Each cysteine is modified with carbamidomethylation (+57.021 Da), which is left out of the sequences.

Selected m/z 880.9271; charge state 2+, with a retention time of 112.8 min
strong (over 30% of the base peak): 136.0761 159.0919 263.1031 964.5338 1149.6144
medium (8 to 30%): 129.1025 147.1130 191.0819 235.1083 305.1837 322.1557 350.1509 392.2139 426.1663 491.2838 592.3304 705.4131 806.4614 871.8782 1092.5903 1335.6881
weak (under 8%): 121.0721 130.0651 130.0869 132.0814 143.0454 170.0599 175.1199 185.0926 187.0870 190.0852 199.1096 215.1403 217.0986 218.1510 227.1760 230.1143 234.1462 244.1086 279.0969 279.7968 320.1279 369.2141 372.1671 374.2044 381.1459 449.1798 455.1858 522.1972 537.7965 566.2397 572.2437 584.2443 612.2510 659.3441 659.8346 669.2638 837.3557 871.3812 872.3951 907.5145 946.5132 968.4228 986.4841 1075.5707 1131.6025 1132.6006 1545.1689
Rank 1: FDYWGQGTTITVSSAK, 0.50; else FDYWGQGTTLTVSSAK, 0.50
Ion assignments (best match): 147.1130 [y1]; 218.1510 [y2]; 305.1837 [y3]; 392.2139 [y4]; 491.2838 [y5]; 592.3304 [y6]; 705.4131 [y7]; 806.4614 [y8]; 907.5145 [y9]; 964.5338 [y10]; 1092.5903 [y11]; 1149.6144 [y12]; 1335.6881 [y13]; 263.1031 [b2]; 426.1663 [b3]; 612.2510 [b4]; 669.2638 [b5]; 129.1025 [y1-H2O]; 130.0869 [y1-NH3]; 374.2044 [y4-H2O]; 946.5132 [y10-H2O]; 1075.5707 [y11-NH3]; 537.7965 [y11-H2O++]; 1131.6025 [y12-H2O]; 659.3441 [y13-H2O++]; 659.8346 [y13-NH3++]; 235.1083 [a2]; 215.1403 [internal TI]; 244.1086 [internal WG]; 279.0969 [internal DY]; 322.1557 [internal YW-CO]; 350.1509 [internal YW]; 372.1671 [internal WGQ]; 522.1972 [internal DYWG]; 136.0761 [immonium Y]; 159.0919 [immonium W]; 1132.6006 [y12-H2O iso1]

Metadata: Digestion was done with trypsin. Instrument = Q Exactive HF; fragmentation = HCD.